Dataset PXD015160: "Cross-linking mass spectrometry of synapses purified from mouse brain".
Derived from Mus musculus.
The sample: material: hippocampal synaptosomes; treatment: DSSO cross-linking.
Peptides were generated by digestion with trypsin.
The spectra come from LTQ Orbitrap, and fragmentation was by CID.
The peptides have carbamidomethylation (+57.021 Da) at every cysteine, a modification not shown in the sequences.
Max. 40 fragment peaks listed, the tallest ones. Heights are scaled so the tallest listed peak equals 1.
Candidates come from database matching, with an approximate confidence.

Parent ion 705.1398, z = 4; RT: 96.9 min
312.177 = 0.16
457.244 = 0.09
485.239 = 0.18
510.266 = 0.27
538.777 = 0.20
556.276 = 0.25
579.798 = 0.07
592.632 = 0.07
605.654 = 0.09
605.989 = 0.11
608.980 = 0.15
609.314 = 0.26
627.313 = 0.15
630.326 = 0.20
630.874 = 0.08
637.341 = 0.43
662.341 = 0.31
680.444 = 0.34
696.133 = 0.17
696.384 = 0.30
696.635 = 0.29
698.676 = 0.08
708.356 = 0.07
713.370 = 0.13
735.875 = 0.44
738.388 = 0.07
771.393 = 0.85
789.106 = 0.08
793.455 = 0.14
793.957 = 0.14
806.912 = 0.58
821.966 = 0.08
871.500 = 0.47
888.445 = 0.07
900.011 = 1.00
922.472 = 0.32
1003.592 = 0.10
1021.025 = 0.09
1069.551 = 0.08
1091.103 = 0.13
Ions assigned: {"312.177": "y2", "637.341": "y5", "738.388": "y6", "922.472": "y8", "510.266": "y9 2+", "538.777": "y10 2+", "605.654": "y17 3+", "1021.025": "y19 2+", "1069.551": "y20 2+", "713.370": "y20 3+", "680.444": "b6", "1003.592": "b9", "630.874": "b11 2+", "793.455": "b14 2+", "821.966": "b15 2+", "871.500": "b16 2+", "900.011": "b17 2+", "1091.103": "b21 2+", "579.798": "y11-NH3 2+", "605.989": "y17 3+ 13C", "793.957": "b14 2+ 13C"}
Proposed peptide: TRPIVLPPETRPLN[Deamidated]GVGPPSTPLDHR
Match probability: 0.85
Modified residues: deamidation on N14; Elemental formula: C125H205N37O37; Share of listed intensity explained: 49%; Bonds covered: 12 of 25; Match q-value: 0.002; Taxon: Mus musculus; Precursor neutral mass: 2816.530 Da; Order taken from the database: T1-L6, P8-E9, T10-R11, P12-N14, P19-S20, P22-D24, H25-R26